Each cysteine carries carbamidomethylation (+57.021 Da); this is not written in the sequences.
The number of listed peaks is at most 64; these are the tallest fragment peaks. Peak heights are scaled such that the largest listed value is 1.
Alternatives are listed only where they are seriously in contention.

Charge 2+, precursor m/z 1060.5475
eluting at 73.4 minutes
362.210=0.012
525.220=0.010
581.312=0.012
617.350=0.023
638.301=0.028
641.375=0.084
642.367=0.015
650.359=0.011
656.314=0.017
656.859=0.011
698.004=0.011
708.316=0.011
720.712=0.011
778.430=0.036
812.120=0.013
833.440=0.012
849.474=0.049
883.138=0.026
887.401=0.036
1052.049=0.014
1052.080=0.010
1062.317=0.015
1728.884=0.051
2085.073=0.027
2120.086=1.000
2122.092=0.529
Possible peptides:
#1 MFLTYSSGASILAHPNALAR, probability 90%
PTMs: none
Calculated monoisotopic mass: 2119.0884 Da
Neutral mass: 2119.080 Da
Peak annotations: 617.35 [y12(2+)], 638.30 [b5-H2O], 641.38 [y6], 656.31 [b5], 778.43 [y7], 849.47 [y8], 887.40 [b8], 1052.05 [parent-NH3(2+)], 1728.88 [y17]

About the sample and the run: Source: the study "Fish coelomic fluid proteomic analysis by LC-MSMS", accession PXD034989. Digestion: trypsin. The spectra were recorded on timsTOF Pro.